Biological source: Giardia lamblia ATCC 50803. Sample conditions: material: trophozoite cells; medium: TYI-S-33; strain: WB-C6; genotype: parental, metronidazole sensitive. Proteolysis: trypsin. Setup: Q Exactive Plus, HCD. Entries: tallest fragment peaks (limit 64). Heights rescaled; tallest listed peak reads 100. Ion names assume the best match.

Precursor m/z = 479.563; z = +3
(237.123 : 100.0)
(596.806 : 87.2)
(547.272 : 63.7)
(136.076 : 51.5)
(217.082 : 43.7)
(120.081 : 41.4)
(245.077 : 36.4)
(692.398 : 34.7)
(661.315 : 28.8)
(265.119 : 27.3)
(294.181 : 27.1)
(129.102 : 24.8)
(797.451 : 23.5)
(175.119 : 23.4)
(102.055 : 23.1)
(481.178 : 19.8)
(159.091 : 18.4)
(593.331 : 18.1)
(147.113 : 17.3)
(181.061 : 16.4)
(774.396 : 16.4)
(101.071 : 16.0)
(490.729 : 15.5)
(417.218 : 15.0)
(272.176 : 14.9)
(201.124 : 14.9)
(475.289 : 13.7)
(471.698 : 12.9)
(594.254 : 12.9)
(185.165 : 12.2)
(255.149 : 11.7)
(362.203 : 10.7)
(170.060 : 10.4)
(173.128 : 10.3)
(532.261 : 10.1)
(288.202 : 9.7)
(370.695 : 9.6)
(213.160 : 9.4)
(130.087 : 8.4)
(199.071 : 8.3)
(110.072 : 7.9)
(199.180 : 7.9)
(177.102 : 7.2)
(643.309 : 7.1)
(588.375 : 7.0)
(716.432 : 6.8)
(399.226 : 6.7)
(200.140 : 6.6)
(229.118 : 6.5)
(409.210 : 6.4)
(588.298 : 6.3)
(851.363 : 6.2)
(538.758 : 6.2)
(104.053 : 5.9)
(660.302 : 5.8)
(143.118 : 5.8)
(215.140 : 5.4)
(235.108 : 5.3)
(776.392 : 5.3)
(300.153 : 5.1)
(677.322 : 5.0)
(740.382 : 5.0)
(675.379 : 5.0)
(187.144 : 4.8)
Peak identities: 175.12 = y1+ | 417.22 = y3+ | 490.73 = y8++ | 547.27 = y9++ | 596.81 = y10++ | 245.08 = b2+ | 538.76 = y9-NH3++ | 588.30 = y10-NH3++ | 217.08 = a2+ | 101.07 = imm Q | 102.06 = imm E
Suggested sequence: DEVLNALQDQNR + a sodium ion in place of a proton (+21.982 Da) (site open) - 90%
Taxon: Giardia intestinalis